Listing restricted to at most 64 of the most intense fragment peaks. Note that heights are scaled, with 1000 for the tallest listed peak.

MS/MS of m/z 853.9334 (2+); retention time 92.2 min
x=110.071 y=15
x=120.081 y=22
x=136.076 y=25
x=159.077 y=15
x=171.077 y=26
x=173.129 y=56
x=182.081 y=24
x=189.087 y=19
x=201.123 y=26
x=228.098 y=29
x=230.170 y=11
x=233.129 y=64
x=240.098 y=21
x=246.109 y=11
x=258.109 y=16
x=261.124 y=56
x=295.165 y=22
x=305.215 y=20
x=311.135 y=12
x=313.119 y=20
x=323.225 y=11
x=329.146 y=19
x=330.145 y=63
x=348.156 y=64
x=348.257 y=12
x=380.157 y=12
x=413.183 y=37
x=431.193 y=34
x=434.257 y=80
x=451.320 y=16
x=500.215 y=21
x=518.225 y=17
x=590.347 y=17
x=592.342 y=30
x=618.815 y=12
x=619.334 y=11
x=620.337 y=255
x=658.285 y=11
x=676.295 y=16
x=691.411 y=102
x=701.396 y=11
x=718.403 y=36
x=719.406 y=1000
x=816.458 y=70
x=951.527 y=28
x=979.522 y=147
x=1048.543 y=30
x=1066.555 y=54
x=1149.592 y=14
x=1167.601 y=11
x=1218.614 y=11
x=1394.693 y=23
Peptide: [TMTpro]-EWVPYSTSASLY (prob. 0.99)
Monoisotopic mass: 1705.8524 Da | Intensity explained: 85% | Bonds covered: 9 of 11 | Precursor neutral mass: 1705.852 Da | Termini: one end was not made by the enzyme
Interpreted peaks:
136.076: immonium Y
159.077: int SA
171.077: int ST-H2O
173.129: int SL-CO
182.081: y1
189.087: int ST
201.123: int SL
228.098: int SAS-H2O
233.129: int PY-CO
246.109: int SAS
261.124: int PY
295.165: y2
305.215: intact tag
330.145: int PYS-H2O
348.156: int PYS
434.257: b1
592.342: a2
620.337: b2
691.411: a3
701.396: b3-H2O
719.406: b3
816.458: b4
951.527: a5
979.522: b5
1048.543: b6-H2O
1066.555: b6
1149.592: b7-H2O
1167.601: b7
1394.693: b10-H2O

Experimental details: The sample under study is from Rattus norvegicus. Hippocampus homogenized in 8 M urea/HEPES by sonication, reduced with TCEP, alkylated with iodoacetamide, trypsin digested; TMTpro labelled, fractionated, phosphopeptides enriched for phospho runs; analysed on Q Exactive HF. Experimental condition: material: hippocampus; time: aged (70 weeks old at start); tmt mix: ethanol gavage and water gavage rats; fraction: 3. Protease for the digest: trypsin. The instrument used was Q Exactive HF.